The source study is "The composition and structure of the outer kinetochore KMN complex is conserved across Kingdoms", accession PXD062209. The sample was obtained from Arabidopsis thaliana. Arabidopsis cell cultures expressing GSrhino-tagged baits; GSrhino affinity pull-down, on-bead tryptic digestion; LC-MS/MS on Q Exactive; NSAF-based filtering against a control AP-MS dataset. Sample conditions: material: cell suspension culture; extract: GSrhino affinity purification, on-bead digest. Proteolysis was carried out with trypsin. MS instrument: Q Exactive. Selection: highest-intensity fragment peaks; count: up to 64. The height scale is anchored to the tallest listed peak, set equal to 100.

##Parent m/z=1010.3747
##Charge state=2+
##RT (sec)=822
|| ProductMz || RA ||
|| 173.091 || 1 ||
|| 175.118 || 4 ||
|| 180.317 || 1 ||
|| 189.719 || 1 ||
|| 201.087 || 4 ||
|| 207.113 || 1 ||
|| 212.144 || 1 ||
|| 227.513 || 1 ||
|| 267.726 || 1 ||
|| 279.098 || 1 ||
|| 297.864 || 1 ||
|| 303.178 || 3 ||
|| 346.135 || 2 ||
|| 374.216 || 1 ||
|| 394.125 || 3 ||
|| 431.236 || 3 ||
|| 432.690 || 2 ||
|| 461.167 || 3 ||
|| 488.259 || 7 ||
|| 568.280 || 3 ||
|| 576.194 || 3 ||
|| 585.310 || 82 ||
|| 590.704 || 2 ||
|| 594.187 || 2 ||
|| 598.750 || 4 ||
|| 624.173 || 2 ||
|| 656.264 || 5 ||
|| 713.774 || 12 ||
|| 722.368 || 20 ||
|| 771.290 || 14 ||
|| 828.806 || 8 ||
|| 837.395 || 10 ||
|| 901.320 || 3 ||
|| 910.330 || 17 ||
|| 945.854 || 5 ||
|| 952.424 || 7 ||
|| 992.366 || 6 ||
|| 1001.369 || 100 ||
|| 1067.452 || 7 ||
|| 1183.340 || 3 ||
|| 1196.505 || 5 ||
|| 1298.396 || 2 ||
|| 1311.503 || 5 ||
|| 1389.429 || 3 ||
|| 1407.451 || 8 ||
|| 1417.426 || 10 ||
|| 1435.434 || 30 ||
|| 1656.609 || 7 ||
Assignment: EAYDDDDEDDDHPGGAQR, 0.99
Modifications: none; Chemical formula: C79H110N24O39; Share of listed intensity explained: 94%; Bonds covered: 17 of 17; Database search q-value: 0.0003; Precursor neutral mass: 2018.735 Da; Stretches of unproven order: none
Identified fragments:
- a2, 173.091
- y1, 175.118
- b2, 201.087
- internal YD, 279.098
- y2, 303.178
- b3-18, 346.135
- y3, 374.216
- internal YDD, 394.125
- y4, 431.236
- b4-18, 461.167
- y5, 488.259
- y6-17, 568.280
- b5-18, 576.194
- y6, 585.310
- y11^2+, 598.750
- y12^2+, 656.264
- y13^2+, 713.774
- y7, 722.368
- y14^2+, 771.290
- y15^2+, 828.806
- y8, 837.395
- y16-18^2+, 901.320
- y16^2+, 910.330
- y17^2+, 945.854
- y9, 952.424
- parent-18^2+, 1001.369
- y10, 1067.452
- b10, 1183.340
- y11, 1196.505
- b11, 1298.396
- y12, 1311.503
- a12, 1407.451
- b12-18, 1417.426
- b12, 1435.434
- y15, 1656.609